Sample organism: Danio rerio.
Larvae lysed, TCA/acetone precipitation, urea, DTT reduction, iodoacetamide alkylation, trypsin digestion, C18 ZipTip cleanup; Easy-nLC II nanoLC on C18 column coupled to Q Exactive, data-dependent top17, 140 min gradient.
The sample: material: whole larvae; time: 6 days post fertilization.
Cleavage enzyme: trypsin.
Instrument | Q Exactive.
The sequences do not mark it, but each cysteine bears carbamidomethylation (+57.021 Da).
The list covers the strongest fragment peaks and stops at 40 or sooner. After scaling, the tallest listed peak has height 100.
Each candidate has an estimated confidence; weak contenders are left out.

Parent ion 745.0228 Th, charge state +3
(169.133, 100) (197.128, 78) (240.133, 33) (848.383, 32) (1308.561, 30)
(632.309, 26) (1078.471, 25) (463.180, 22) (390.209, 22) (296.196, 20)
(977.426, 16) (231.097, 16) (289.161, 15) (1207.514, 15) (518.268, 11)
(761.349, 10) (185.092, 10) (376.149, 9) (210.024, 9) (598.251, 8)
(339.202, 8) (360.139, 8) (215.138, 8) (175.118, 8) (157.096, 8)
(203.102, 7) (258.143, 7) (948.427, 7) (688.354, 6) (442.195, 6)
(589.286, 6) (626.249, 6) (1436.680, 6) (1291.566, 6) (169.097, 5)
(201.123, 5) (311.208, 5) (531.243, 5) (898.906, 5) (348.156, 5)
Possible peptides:
- AAPVVTEEKTETESENQTGGR, probability 99%
PTMs: none | Elemental formula: C90H149N27O39 | Calculated monoisotopic mass: 2232.0506 Da | Mass error: -1.8 ppm | Matched intensity: 79% | Backbone bonds with an ion: 13 of 20 | Protein: Delta(14)-sterol reductase LBR (lbr, A0A8M9PP65) | Residues: 150-170 | Protein's organism: Danio rerio | Neutral mass: 2232.047 Da | Residues whose order the peaks leave open: A1-P3, V5-K9
Identified fragments: 169.133 is internal-PV-CO, 197.128 is internal-PV, 240.133 is b3, 848.383 is y8, 1308.561 is y12, 632.309 is y6, 1078.471 is y10, 390.209 is y4, 296.196 is internal-PVV, 977.426 is y9, 231.097 is internal-TE, 289.161 is y3, 1207.514 is y11, 518.268 is y5, 761.349 is y7, 339.202 is b4, 360.139 is internal-TEE, 175.118 is y1, 203.102 is internal-TE-CO, 258.143 is internal-EK, 169.097 is internal-AP, 201.123 is internal-VT, 311.208 is a4